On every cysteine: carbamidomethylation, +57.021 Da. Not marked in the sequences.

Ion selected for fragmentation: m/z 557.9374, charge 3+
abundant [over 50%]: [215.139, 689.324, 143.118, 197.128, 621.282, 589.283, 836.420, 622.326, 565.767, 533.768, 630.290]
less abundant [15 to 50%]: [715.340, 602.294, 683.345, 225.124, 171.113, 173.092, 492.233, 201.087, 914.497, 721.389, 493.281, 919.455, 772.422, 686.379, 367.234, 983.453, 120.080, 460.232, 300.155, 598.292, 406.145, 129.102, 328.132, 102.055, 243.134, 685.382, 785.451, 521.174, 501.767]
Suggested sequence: ELGLEFM(+15.99)DVEAM(+15.99)KK, high, 99%
Modified residues: oxidation on M7 and oxidation on M12 | Molecular formula: C72H118N16O25S2 | Calculated mass: 1670.7895 Da | Mass error: +0.5 ppm | Bond coverage: 9 of 13 | Protein match: Ribosomal protein (RPL10A, A0A125YJN7) | Protein positions: 78-91 | Organism: Toxoplasma gondii | Order not fixed by the main ion series: E1-L2, A11-K14
Labelled peaks: {"215.139": "a2", "143.118": "internal LG-CO", "621.282": "y10-H2O 2+", "836.420": "y7", "622.326": "y5", "565.767": "y9 2+", "533.768": "y9-CH4SO 2+", "630.290": "y10 2+", "715.340": "y12 2+", "683.345": "y12-CH4SO 2+", "225.124": "b2-H2O", "171.113": "internal LG", "173.092": "internal EA-CO", "492.233": "y8 2+", "201.087": "internal EA", "721.389": "y6", "493.281": "y4", "919.455": "y8-CH4SO", "772.422": "y7-CH4SO", "983.453": "y8", "120.080": "Imm-F", "460.232": "y8-CH4SO 2+", "300.155": "b3", "598.292": "y10-CH4SO 2+", "129.102": "y1-H2O", "102.055": "a1", "243.134": "b2"}

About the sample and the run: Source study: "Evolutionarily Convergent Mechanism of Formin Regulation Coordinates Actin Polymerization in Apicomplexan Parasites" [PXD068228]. Source organism: Toxoplasma gondii ME49. The study asks how formin 1 (FRM1) in Toxoplasma gondii is positioned at the parasite apex and regulated during the switch from intracellular replication to motility. Proteins bound to beads, likely co-purifying with FRM1, were identified by mass spectrometry; this revealed a complex with a protein methyltransferase. Experimental condition: strain: ME49; extract: in-gel tryptic digest. The digesting enzyme was trypsin. Measured on Orbitrap Eclipse.